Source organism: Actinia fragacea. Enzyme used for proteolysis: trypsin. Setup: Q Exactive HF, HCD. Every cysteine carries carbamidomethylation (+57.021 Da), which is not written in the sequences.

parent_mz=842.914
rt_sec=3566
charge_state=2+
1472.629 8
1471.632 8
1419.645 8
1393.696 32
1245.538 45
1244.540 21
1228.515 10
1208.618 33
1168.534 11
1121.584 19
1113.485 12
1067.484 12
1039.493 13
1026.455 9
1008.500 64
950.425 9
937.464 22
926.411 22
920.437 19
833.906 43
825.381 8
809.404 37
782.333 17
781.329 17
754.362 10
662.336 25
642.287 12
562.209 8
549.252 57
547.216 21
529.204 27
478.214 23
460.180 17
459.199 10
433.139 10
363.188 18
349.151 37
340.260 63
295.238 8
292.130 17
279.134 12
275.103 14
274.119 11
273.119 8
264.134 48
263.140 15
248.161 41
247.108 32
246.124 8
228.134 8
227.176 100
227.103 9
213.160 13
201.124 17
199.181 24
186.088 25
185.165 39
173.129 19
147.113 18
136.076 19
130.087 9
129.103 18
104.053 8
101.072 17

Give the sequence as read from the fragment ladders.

At charge 2+, a precursor m/z of 842.914 gives a neutral mass of 1683.813 Da.

y series from the C-terminal end, starting value H2O + H+ (19.018):
y1 147.113: +128.095 = K
y2 248.161: +101.048 = T
y3 363.188: +115.027 = D
y4 478.214: +115.026 = D
y5 549.252: +71.038 = A
y6 662.336: +113.084 = L/I
y7 809.404: +147.068 = F
y8 937.464: +128.060 = Q
y9 1008.500: +71.036 = A
y10 1121.584: +113.084 = L/I
y11 1208.618: +87.034 = S
y13 1393.696: +185.078 = maybe A + N, or G + Q; order not shown
Last y -> MH+ (whole peptide): 291.12 = maybe Q + Y; order not shown

The b-ion series, read from the N-terminus, with a start of 1.007 (one proton):
b2 292.130: +291.123 = maybe Q + Y; order not shown
b3 349.151: +57.021 = G

Across the two ladders, b 349.151 to the complement of y 1208.618: 128.06 = Q

These steps get as far as (291.123 Da)GQSLAQFLADDTK, leaving the gaps open. Mass does not tell L from I, so L stands for either.

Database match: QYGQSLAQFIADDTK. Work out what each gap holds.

Gap 291.123 -> QY (291.122)
The whole peptide comes to 1683.810 Da, against 1683.813 measured.

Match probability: 0.99
Peaks accounted for: 101.072 [a1]; 129.103 [y1-H2O]; 130.087 [y1-NH3]; 136.076 [Y immonium]; 147.113 [y1]; 173.129 [int. SL-CO]; 186.088 [int. GQ]; 201.124 [int. SL]; 248.161 [y2]; 264.134 [a2]; 273.119 [int. GQS]; 274.119 [b2-H2O]; 275.103 [b2-NH3]; 292.130 [b2]; 349.151 [b3]; 363.188 [y3]; 459.199 [b4-H2O]; 460.180 [b4-NH3]; 478.214 [y4]; 547.216 [b5-NH3]; 549.252 [y5]; 662.336 [y6]; 809.404 [y7]; 833.906 [precursor-H2O++]; 920.437 [y8-NH3]; 937.464 [y8]; 1008.500 [y9]; 1121.584 [y10]; 1208.618 [y11]; 1393.696 [y13]; 1419.645 [b13-H2O]